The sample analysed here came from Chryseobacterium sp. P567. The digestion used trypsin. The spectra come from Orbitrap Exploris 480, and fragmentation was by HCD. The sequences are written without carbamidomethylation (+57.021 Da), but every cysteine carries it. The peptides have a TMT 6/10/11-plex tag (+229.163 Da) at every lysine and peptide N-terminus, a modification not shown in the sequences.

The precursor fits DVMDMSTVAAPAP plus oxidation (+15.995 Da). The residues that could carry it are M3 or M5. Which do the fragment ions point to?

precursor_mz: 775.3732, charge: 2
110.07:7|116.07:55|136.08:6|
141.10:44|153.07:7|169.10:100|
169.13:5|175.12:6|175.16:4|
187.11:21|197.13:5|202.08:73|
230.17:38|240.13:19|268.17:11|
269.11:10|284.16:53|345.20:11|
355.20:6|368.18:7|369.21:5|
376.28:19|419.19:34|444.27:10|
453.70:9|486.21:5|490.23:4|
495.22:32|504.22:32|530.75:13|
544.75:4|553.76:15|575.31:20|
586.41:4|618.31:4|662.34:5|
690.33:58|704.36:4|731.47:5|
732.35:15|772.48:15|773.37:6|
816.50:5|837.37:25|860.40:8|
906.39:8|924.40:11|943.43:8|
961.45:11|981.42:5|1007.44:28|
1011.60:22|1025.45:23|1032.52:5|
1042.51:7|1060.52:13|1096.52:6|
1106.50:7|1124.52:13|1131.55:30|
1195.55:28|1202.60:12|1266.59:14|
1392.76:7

b3 at 575.31 and b4 at 690.33: consistent with M5, not with M3. The site is M5, that is, DVMDM[+15.9949]STVAAPAP.

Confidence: 0.99
What each peak is:
y1	116.07
y2-H2O	169.10
y2	187.11
cleaved tag	230.17
int AAP	240.13
y3	284.16
b1	345.20
y4	355.20
b2	444.27
b3	575.31
a4	662.34
b4	690.33
b5-CH4SO	773.37
b5	837.37
b6-CH4SO	860.40
b6-H2O	906.39
b6	924.40
b7-CH4SO	961.45
b7-H2O	1007.44
b7	1025.45
b8-CH4SO	1060.52
a8	1096.52
b8	1124.52
b9-CH4SO	1131.55
b9	1195.55
b10-CH4SO	1202.60
b10	1266.59